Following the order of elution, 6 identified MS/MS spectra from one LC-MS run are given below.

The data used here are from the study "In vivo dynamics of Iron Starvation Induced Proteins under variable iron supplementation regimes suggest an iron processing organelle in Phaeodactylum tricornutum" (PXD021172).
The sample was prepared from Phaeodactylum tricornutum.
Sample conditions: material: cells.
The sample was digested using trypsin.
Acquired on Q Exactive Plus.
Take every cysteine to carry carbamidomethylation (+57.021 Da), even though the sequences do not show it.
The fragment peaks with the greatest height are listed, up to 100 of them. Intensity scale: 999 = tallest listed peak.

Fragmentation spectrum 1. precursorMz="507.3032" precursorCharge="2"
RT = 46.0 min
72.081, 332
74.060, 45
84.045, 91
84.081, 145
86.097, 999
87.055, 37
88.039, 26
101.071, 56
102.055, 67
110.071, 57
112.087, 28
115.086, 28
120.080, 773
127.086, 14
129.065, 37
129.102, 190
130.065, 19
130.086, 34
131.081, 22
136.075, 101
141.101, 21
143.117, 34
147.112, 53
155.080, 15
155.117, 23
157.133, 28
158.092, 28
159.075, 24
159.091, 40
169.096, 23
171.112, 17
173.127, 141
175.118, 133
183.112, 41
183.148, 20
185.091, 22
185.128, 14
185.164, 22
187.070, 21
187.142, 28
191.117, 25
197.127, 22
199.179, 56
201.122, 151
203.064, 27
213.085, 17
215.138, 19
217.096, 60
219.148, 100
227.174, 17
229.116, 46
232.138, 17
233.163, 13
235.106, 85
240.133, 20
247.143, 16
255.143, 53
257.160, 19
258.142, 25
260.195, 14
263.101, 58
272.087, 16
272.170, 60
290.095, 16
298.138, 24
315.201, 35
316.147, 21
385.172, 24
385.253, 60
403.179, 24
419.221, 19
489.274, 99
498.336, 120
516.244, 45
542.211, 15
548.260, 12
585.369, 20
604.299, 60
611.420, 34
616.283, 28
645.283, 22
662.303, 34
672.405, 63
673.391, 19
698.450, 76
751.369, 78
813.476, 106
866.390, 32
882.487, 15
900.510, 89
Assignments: 86.097 is imm(L/I), 201.122 is b2, 173.127 is a2, 175.118 is y1, 498.336 is y4, 813.476 is y7, 900.510 is y8, 698.450 is y6, 272.170 is y2, 385.253 is y3, 255.143 is y2-NH3, 183.112 is b2-H2O, 611.420 is y5, 112.087 is imm(R-NH3), 158.092 is y1-NH3, 88.039 is imm(D), 298.138 is b3-H2O, 385.172 is b4-H2O, 403.179 is b4, 316.147 is b3, 290.095 is internal SDS, 272.087 is internal SDS-H2O
Peptide call: LSDSLILPR
How sure: 99%
Monoisotopic mass: 1012.5917 Da
Precursor mass error: +0.1 ppm
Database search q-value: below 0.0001
Organism: Phaeodactylum tricornutum

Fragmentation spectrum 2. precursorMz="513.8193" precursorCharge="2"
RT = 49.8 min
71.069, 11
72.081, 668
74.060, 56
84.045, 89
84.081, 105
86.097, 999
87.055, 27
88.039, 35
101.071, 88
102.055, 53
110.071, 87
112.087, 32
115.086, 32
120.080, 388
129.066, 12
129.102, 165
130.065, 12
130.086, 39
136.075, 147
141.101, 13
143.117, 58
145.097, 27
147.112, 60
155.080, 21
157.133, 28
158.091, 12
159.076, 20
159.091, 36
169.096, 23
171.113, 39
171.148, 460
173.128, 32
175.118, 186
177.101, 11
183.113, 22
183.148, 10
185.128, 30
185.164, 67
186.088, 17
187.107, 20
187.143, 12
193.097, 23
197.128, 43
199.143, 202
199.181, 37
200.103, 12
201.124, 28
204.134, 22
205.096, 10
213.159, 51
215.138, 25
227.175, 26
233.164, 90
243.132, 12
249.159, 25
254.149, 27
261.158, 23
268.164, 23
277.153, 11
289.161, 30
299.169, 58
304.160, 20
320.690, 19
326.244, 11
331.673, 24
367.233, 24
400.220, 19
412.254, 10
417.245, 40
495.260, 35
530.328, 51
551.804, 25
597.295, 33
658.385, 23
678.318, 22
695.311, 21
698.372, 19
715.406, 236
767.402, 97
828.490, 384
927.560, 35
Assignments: 86.097 is imm(L/I), 72.081 is imm(V), 171.148 is a2, 828.490 is y7, 715.406 is y6, 199.143 is b2, 175.118 is y1, 84.045 is imm(E-H2O), 101.071 is imm(Q), 185.164 is internal VL-CO, 143.117 is internal LG-CO, 299.169 is internal LGQ, 102.055 is imm(E), 530.328 is y4, 213.159 is internal VL, 417.245 is y3, 171.113 is internal LG, 199.181 is internal LL-CO, 927.560 is y8, 112.087 is imm(R-NH3), 227.175 is internal LL, 215.138 is internal LE-CO, 658.385 is y5, 304.160 is y2, 320.690 is y5-H2O^2, 400.220 is y3-NH3, 186.088 is internal GQ, 158.091 is y1-NH3, 243.132 is internal LE, 412.254 is internal LGQL
Peptide call: VVLGQLLER
How sure: 99%
Monoisotopic mass: 1025.6233 Da
Precursor mass error: +0.7 ppm
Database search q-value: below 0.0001
Organism: Phaeodactylum tricornutum

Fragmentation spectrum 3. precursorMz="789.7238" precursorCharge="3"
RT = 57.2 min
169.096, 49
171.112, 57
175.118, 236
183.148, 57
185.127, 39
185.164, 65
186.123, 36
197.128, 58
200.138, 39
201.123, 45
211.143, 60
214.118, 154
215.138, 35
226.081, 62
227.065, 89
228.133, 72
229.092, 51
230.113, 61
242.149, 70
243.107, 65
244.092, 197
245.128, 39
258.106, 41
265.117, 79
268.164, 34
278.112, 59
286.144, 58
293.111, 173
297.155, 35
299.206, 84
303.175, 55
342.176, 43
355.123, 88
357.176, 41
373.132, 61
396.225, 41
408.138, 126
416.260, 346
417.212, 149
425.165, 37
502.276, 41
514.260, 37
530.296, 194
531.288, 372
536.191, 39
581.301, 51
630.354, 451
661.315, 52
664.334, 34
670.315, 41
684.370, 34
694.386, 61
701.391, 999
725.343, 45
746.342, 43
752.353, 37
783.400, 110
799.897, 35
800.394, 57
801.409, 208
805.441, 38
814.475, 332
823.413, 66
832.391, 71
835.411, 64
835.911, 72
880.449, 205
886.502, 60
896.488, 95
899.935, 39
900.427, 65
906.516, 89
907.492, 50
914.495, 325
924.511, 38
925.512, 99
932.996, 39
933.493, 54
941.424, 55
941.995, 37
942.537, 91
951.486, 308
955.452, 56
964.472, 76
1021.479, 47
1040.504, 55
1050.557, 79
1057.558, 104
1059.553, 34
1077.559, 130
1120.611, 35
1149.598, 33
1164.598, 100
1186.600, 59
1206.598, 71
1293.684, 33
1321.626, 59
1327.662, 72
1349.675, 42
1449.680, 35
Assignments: 951.486 is y8, 880.449 is y7, 214.118 is b3, 1164.598 is y10, 1050.557 is y9, 835.911 is y15^2 isotope, 1327.662 is y11, 835.411 is y15^2, 694.386 is y5, 800.394 is y14^2 isotope, 955.452 is y17-NH3^2, 1040.504 is b11, 941.424 is b10, 581.301 is y4, 899.935 is y16^2, 752.353 is b8-NH3, 186.123 is a3, 799.897 is y14^2, 664.334 is y11^2
Peptide call: VGGLNQEAGDVYNVAGELYRDK
How sure: 99%
Monoisotopic mass: 2366.1503 Da
Precursor mass error: -0.3 ppm
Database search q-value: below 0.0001
Organism: Phaeodactylum tricornutum

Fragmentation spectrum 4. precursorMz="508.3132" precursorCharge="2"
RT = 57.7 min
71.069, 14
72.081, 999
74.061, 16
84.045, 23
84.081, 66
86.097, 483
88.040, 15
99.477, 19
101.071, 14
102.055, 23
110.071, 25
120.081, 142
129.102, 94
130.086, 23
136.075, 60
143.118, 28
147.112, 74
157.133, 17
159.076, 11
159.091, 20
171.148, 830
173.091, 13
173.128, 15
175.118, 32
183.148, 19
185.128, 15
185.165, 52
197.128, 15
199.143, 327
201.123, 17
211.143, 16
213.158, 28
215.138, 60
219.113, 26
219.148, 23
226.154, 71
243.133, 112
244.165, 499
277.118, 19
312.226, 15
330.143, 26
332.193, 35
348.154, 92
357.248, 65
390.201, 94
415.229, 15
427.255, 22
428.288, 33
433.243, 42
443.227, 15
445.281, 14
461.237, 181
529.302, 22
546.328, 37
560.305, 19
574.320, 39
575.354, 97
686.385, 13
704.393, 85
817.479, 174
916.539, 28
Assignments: 72.081 is imm(V), 171.148 is a2, 244.165 is y2, 86.097 is imm(L/I), 199.143 is b2, 461.237 is internal LEFA, 817.479 is y7, 120.081 is imm(F), 243.133 is internal LE, 575.354 is y5, 129.102 is y1-H2O, 390.201 is internal LEF, 348.154 is internal EFA, 704.393 is y6, 147.112 is y1, 226.154 is y2-H2O, 84.081 is imm(K-NH3), 357.248 is y3, 215.138 is internal LE-CO, 185.165 is internal VL-CO, 332.193 is internal FAL, 428.288 is y4, 916.539 is y8, 213.158 is internal VL, 330.143 is internal EFA-H2O, 219.113 is internal FA, 102.055 is imm(E), 130.086 is y1-NH3, 84.045 is imm(E-H2O), 277.118 is internal EF, 183.148 is internal LP-CO, 157.133 is internal AL-CO, 211.143 is internal LP, 185.128 is internal AL, 312.226 is b3, 686.385 is y6-H2O
Peptide call: VVLEFALPK
How sure: 99%
Monoisotopic mass: 1014.6114 Da
Precursor mass error: +0.5 ppm
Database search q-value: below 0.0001
Organism: Phaeodactylum tricornutum

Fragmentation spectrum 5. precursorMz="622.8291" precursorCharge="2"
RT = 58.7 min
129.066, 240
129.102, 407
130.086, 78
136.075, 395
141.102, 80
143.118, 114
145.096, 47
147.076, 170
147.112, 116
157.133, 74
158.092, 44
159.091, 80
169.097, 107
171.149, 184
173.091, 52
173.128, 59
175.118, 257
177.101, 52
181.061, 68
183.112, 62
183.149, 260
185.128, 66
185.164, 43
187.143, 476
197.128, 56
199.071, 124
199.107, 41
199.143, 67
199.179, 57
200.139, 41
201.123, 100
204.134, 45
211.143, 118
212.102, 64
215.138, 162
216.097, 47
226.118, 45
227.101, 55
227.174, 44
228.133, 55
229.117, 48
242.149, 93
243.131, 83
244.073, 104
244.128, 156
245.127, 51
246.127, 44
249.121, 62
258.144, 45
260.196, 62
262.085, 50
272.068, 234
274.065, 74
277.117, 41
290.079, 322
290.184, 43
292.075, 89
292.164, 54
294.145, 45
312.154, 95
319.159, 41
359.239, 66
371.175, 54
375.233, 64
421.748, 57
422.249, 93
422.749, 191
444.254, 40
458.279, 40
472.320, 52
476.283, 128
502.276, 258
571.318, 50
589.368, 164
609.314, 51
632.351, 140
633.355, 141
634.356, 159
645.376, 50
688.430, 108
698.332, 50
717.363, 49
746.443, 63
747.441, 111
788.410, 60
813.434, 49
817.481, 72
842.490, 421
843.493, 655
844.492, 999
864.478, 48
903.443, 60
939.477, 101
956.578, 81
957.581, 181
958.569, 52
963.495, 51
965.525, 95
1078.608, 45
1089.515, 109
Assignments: 842.490 is y7, 290.079 is b2, 175.118 is y1, 272.068 is b2-H2O, 632.351 is y5, 359.239 is y3, 421.748 is y7^2, 472.320 is y4, 262.085 is a2, 158.092 is y1-NH3
Peptide call: ECLPICIALR
How sure: 90%
Monoisotopic mass: 1243.6417 Da
Precursor mass error: +1.6 ppm
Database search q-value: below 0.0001
Organism: Phaeodactylum tricornutum

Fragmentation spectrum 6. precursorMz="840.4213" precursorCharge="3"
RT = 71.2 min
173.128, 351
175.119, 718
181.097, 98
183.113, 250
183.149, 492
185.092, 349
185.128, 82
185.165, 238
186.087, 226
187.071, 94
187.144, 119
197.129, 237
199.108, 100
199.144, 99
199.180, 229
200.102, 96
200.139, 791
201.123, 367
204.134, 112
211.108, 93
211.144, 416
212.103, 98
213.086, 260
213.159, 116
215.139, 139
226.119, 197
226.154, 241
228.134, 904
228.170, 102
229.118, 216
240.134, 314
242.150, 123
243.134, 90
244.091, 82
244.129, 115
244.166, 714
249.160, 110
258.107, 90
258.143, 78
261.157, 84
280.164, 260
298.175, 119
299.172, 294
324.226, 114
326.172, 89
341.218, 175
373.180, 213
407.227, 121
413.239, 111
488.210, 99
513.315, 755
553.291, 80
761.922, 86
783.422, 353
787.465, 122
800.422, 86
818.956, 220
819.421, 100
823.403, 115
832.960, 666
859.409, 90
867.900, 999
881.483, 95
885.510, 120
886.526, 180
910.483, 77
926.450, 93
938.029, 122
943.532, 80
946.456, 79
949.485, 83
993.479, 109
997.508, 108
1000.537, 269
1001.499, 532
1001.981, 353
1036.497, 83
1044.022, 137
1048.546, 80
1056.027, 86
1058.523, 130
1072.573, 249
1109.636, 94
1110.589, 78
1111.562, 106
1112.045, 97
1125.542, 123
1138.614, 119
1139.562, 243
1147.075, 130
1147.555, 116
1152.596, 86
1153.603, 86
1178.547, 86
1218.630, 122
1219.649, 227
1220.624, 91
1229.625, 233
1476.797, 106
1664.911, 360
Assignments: 228.134 is b2, 200.139 is a2, 513.315 is y4, 175.119 is y1, 299.172 is b3, 1000.537 is y9, 885.510 is y8, 211.108 is b2-NH3
Peptide call: NLALDCDELEKFADSTAIPQLR
How sure: 90%
Monoisotopic mass: 2518.2374 Da
Precursor mass error: +1.9 ppm
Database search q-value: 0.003
Organism: Phaeodactylum tricornutum